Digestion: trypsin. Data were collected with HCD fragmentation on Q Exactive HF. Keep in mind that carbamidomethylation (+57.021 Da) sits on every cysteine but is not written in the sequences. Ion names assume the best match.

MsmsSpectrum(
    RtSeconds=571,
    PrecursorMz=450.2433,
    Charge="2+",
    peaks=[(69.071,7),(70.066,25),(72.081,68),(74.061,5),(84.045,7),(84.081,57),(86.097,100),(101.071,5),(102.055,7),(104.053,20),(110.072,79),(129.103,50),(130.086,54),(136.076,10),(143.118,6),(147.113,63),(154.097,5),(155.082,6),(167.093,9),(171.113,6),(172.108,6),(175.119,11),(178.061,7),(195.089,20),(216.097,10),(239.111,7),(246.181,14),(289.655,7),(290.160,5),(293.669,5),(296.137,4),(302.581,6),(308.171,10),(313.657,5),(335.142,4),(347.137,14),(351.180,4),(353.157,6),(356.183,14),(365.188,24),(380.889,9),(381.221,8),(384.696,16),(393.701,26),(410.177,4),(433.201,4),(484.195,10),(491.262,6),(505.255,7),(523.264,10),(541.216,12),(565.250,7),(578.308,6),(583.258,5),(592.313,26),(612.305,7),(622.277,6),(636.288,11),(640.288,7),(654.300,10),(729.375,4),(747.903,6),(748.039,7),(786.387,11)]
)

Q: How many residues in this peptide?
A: The peptide is 8 residues long.

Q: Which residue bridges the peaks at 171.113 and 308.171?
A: The spacing of 137.058 matches histidine (H), whose residue mass is 137.059.

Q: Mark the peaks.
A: 72.081 = imm. V | 74.061 = imm. T | 84.081 = imm. K-NH3 | 86.097 = imm. L/I | 104.053 = imm. M | 110.072 = imm. H | 129.103 = y1-H2O | 130.086 = y1-NH3 | 143.118 = a2 | 147.113 = y1 | 167.093 = internal GH-CO | 171.113 = b2 | 195.089 = internal GH | 216.097 = internal TN | 239.111 = internal HT | 246.181 = y2 | 290.160 = b3-H2O | 296.137 = internal GHT | 308.171 = b3 | 347.137 = internal TNM | 353.157 = internal HTN | 356.183 = y6-H2O++ | 365.188 = y6++ | 384.696 = y7-H2O++ | 393.701 = y7++ | 410.177 = internal GHTN | 484.195 = internal HTNM | 491.262 = y4 | 505.255 = b5-H2O | 523.264 = b5 | 592.313 = y5 | 636.288 = b6-H2O | 654.300 = b6 | 729.375 = y6 | 786.387 = y7

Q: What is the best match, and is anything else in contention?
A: IGHTNMVK
Assignment confidence: 0.99
Could also be: none

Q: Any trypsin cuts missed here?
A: Missed cleavages: none.

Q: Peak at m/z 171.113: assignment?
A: The signal at m/z 171.113 is annotated b2: the first 2 residues (IG), charge 1+.

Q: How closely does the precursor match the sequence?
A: The calculated m/z equals 450.2420; accordingly, the error equals +2.9 ppm.